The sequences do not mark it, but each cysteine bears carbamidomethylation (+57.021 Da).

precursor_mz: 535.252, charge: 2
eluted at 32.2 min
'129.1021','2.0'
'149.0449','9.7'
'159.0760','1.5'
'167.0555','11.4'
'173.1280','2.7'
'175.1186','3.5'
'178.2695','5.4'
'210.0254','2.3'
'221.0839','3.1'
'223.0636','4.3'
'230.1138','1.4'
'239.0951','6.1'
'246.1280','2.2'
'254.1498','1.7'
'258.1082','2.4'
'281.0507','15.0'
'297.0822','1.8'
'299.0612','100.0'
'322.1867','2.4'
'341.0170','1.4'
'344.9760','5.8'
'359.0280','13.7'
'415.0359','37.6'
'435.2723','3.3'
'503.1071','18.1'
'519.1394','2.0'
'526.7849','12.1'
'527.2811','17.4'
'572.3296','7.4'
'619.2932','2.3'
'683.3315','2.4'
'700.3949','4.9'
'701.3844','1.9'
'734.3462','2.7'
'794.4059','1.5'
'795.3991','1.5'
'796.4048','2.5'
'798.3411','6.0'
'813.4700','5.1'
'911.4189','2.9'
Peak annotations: 129.1021 (y1-18) | 159.0760 (b2) | 254.1498 (b3-18) | 683.3315 (y5) | 734.3462 (y6-64) | 798.3411 (y6) | 911.4189 (y7)
Call: ASLDM[Oxidation]FNQK (confidence 0.90)
Modifications: oxidation on M5; Formula: C45H72N12O16S; Matched intensity: 6%; Cleavages seen: 3 of 8; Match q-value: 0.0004; From protein: Hydroxymethylglutaryl-CoA synthase, mitochondrial (Hmgcs2, P54869); Species: Mus musculus; Observed mass: 1068.489 Da; Order not fixed by the main ion series: A1-S2, M5-K9

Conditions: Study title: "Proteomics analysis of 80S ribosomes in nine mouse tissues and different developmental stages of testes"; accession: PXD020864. The sample was prepared from Mus musculus. Sample details: material: liver; time: adult; extract: 80S ribosome (monosome) proteins. Enzyme used for proteolysis: trypsin. Spectra from Orbitrap Fusion Lumos, fragmentation method HCD.